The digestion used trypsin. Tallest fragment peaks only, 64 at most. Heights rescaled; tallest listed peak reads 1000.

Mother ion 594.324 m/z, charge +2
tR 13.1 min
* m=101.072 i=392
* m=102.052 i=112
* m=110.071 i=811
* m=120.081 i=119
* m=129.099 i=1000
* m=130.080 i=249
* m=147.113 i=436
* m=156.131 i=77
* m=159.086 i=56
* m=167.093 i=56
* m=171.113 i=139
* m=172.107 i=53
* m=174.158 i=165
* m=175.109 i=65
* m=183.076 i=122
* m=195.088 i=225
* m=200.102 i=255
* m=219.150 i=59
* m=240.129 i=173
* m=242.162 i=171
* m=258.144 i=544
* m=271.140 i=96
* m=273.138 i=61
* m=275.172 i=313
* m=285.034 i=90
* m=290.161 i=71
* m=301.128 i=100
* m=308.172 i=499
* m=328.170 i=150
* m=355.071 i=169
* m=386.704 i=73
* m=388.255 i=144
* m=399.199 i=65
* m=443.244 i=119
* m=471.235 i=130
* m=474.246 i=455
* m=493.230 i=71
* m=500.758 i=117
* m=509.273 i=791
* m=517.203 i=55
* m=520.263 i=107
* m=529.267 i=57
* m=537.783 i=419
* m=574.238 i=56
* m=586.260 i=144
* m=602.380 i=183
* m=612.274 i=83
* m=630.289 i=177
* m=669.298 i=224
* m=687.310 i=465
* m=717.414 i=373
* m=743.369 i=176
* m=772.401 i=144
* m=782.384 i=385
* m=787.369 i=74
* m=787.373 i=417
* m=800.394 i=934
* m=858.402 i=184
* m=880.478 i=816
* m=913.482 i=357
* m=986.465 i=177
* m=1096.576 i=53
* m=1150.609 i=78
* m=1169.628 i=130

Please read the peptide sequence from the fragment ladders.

With a charge of 2+, the precursor at m/z 594.324 amounts to 1186.633 Da as a neutral molecule.

y ions, from the C-terminus, starting at water plus a proton (19.018):
y1 147.113: +128.095 = K
y2 275.172: +128.059 = Q
y3 388.255: +113.083 = L/I
y(n) 717.414: +329.159 = an unresolved gap
y(n) 880.478: +163.064 = Y
Step from the last y ion to MH+: 307.16 = an unresolved gap

The b ions, taken from the N-terminus, build up from a proton (1.007):
b2 171.113: +170.106 = possibly A + V, or G + L/I
b3 308.172: +137.059 = H
b4 471.235: +163.063 = Y
b5 586.260: +115.025 = D
b6 687.310: +101.050 = T
b7 800.394: +113.084 = L/I
b8 913.482: +113.088 = L/I
Remainder from the last b ion to MH+ minus water: 256.15 = possibly K + Q

These steps get as far as [170.106]HYDTLLQK, leaving the gaps open. Leu and Ile weigh the same, so both are written L.

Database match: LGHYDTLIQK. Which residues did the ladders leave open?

- LG: calculated 170.106, observed 170.106
Total: 1186.635 Da calculated, 1186.633 Da from the precursor.

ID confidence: near certain, 99%
Explained peaks: 101.072: imm(Q) | 110.071: imm(H) | 147.113: y1 | 167.093: int(GH-CO) | 171.113: b2 | 195.088: int(GH) | 258.144: y2-NH3 | 275.172: y2 | 290.161: b3-H2O | 301.128: int(HY) | 308.172: b3 | 388.255: y3 | 443.244: a4 | 471.235: b4 | 493.230: int(YDTL) | 500.758: y8-NH3^2+ | 509.273: y8^2+ | 517.203: int(HYDT) | 529.267: y9-NH3^2+ | 537.783: y9^2+ | 586.260: b5 | 669.298: b6-H2O | 687.310: b6 | 717.414: y6 | 772.401: a7 | 782.384: b7-H2O | 800.394: b7 | 880.478: y7 | 913.482: b8